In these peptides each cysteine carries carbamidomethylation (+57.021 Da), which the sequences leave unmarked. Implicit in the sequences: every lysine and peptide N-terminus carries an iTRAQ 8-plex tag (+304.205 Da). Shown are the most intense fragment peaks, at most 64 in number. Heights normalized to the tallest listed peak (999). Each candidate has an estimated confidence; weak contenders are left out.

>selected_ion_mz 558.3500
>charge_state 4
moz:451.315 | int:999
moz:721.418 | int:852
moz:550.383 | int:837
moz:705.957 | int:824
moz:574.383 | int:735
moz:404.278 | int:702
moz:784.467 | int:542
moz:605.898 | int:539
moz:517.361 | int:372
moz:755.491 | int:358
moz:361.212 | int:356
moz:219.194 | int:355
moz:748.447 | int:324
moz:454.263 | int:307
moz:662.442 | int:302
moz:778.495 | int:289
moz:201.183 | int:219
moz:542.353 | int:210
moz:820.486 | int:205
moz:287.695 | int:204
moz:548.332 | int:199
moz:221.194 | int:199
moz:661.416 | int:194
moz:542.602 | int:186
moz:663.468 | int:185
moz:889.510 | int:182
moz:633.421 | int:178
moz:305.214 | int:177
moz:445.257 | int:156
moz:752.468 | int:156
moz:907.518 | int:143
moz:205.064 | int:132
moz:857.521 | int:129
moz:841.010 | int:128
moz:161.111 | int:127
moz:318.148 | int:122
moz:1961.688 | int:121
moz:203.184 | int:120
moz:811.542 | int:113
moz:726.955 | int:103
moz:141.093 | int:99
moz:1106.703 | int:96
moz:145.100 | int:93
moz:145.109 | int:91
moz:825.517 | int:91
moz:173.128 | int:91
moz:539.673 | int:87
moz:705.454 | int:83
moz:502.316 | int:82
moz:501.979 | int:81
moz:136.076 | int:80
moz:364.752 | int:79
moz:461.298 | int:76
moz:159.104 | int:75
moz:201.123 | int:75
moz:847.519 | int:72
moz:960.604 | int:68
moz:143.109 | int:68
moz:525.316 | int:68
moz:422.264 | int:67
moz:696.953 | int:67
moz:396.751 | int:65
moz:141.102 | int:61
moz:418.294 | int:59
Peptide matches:
* VIGM(ox)VSIKDLVK - 99%
Chemical formula: C80[13C]21H180N23[15N]3O26S | Monoisotopic mass: 2229.3898 Da | Mass error: -8.5 ppm | Share of listed intensity explained: 72% | Precursor neutral mass: 2229.371 Da
Ion assignments:
ion	m/z
y1	451.315
b4	721.418
y2	550.383
y7++	705.957
b3	574.383
b1	404.278
b9++	784.467
y5++	605.898
b2	517.361
y8++	755.491
int SIKD	748.447
y6++	662.442
y4	778.495
parent-CH4SO++++	542.353
b5	820.486
int KD	548.332
int IKD	661.416
parent-CH4SO++++ iso1	542.602
y3	663.468
b6-H2O	889.510
int SIK	633.421
whole tag	305.214
b6	907.518
int GM(ox)	205.064
y10++	857.521
b10++	841.010
int IGM(ox)	318.148
b8++	726.955
y10-CH4SO++	825.517
int SI-CO	173.128
int SI	201.123
y7-H2O++	696.953

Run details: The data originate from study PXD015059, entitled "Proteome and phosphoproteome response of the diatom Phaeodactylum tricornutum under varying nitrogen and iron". The material is from Phaeodactylum tricornutum. The sample: material: cells; fraction: fraction 3. The data come from LTQ Orbitrap Velos.